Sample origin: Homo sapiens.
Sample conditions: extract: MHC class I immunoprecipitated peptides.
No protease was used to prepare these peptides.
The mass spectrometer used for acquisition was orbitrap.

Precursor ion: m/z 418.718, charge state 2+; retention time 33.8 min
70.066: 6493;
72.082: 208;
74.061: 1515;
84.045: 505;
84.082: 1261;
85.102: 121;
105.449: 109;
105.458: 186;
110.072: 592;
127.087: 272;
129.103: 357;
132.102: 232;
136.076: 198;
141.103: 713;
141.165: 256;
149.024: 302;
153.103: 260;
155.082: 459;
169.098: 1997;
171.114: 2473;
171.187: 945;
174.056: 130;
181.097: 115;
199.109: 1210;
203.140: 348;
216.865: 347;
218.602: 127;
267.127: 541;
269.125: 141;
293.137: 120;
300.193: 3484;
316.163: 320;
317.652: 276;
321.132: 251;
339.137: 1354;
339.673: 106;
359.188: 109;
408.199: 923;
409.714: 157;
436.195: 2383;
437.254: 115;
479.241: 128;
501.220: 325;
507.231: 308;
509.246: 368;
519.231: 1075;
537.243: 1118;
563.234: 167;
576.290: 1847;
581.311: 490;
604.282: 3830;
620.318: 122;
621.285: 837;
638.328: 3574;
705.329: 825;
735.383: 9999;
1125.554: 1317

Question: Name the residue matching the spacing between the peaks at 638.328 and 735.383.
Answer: Gap 97.055: proline (P), residue mass 97.053.

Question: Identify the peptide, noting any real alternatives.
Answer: TPGGSHPAL (prob. 99%)

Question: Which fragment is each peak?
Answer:
* 70.066 = imm P
* 74.061 = a1
* 110.072 = imm H
* 127.087 = internal-PG-CO
* 132.102 = y1
* 141.103 = internal-PA-CO
* 155.082 = internal-PG
* 169.098 = internal-PA
* 171.114 = a2
* 181.097 = b2-H2O
* 199.109 = b2
* 203.140 = y2
* 269.125 = b6++
* 300.193 = y3
* 317.652 = b7++
* 359.188 = y8-H2O++
* 409.714 = precursor-H2O++
* 436.195 = internal-PGGSH
* 437.254 = y4
* 509.246 = a6
* 519.231 = b6-H2O
* 537.243 = b6
* 581.311 = y6
* 620.318 = y7-H2O
* 638.328 = y7
* 705.329 = b8
* 735.383 = y8

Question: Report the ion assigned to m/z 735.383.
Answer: m/z 735.383 is y8: the last 8 residues (PGGSHPAL), charge 1+.

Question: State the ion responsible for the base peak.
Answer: m/z 735.383 represents y8, namely the last 8 residues (PGGSHPAL), charge 1+.

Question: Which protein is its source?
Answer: F-box/LRR-repeat protein 6 (FBXL6, Q8N531), residues 467 to 475.

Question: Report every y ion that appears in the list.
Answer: y1, y2, y3, y4, y6, y7 and y8.